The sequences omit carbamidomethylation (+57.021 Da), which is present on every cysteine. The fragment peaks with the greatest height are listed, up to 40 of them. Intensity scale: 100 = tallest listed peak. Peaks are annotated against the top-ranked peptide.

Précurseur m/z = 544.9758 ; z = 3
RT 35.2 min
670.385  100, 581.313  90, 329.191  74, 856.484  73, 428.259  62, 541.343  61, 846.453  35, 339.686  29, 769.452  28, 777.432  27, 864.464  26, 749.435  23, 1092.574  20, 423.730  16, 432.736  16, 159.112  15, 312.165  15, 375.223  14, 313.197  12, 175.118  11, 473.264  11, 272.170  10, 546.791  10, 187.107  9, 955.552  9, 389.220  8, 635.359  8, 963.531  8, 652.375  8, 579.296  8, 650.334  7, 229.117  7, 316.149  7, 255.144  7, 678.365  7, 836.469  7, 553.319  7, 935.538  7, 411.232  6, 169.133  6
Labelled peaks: 175.118 y1 +R; 272.170 y2 +P; 329.191 y3 +G; 428.259 y4 +V; 541.343 y5 +L; 670.385 y6 +E; 769.452 y7 +V; 856.484 y8 +S; 955.552 y9 +V; 313.197 b3 +GVR; 581.313 b7; 678.365 b8 +P; 339.686 b8^2+; 777.432 b9 +V; 389.220 b9^2+; 864.464 b10 +S; 432.736 b10^2+; 963.531 b11 +V; 1092.574 b12 +E; 546.791 b12^2+; 255.144 y2-NH3; 312.165 y3-NH3; 411.232 y4-NH3; 652.375 y6-H2O; 846.453 b10-H2O; 423.730 b10-H2O^2+; 473.264 b11-H2O^2+; 553.319 a7; 749.435 a9; 836.469 a10; 935.538 a11; 159.112 int. VS-CO; 187.107 int. VS; 229.117 int. VE; 316.149 int. SVE
Top candidate: GVRPGGGPVSVELVGPR (confidence 0.99)
Elemental formula: C71H121N23O21; Matched intensity: 95%; Residues whose order the peaks leave open: G1-R3, P4-G7

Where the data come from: The sample was taken from Homo sapiens. The experiment used HCD for fragmentation.